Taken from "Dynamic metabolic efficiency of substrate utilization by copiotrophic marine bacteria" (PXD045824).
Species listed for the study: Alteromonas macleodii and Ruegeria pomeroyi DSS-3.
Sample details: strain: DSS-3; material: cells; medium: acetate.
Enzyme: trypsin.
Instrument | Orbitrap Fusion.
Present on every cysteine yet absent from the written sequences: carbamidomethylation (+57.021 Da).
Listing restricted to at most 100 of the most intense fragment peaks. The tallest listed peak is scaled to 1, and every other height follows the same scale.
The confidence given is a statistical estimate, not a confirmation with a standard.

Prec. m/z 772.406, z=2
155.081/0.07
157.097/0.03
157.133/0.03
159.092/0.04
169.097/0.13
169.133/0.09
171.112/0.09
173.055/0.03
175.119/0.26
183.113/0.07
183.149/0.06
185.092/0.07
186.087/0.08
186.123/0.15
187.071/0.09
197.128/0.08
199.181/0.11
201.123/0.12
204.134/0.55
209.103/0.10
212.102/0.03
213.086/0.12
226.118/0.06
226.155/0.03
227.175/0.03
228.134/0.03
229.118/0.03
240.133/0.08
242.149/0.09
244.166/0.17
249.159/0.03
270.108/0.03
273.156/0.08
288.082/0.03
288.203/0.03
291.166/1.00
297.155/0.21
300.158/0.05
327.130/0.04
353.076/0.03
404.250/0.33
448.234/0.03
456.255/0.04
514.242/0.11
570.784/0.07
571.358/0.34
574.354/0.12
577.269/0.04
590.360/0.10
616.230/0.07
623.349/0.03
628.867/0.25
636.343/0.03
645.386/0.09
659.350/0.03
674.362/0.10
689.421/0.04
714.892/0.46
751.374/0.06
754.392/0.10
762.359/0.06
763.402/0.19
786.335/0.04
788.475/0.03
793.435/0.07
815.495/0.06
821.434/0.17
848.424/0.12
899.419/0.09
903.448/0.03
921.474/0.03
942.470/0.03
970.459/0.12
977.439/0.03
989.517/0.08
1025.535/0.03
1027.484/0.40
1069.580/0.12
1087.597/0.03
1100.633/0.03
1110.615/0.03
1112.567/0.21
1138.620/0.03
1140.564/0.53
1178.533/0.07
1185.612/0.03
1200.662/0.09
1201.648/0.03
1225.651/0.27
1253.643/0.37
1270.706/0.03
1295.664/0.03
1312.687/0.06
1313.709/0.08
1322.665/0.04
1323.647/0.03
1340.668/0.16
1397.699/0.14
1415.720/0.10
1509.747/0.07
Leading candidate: DGDDGRLGLAGLLSGK
Confidence: very high, 99%
Mods: none
Elemental formula: C64H110N20O24
Calculated mass: 1542.8002 Da
Explained intensity: 63%
Backbone bonds with an ion: 14 of 15
Species: Ruegeria pomeroyi
Cleavage: one end was not made by the enzyme
What each peak is: 204.134 -> y2 | 291.166 -> y3 | 404.250 -> y4 | 574.354 -> y6 | 645.386 -> y7 | 815.495 -> y9 | 571.358 -> y12++ | 628.867 -> y13++ | 714.892 -> y15++ | 173.055 -> b2 | 288.082 -> b3 | 616.230 -> b6 | 786.335 -> b8 | 899.419 -> b9 | 970.459 -> b10 | 1027.484 -> b11 | 514.242 -> b11++ | 1140.564 -> b12 | 570.784 -> b12++ | 1253.643 -> b13 | 1340.668 -> b14 | 1397.699 -> b15 | 186.123 -> y2-H2O | 273.156 -> y3-H2O | 1322.665 -> b14-H2O | 1323.647 -> b14-NH3 | 1112.567 -> a12 | 1225.651 -> a13 | 1312.687 -> a14 | 763.402 -> prec-H2O++ | 171.112 -> int LG | 183.113 -> int LS-H2O | 199.181 -> int LL-CO | 201.123 -> int LS | 227.175 -> int LL | 242.149 -> int GLA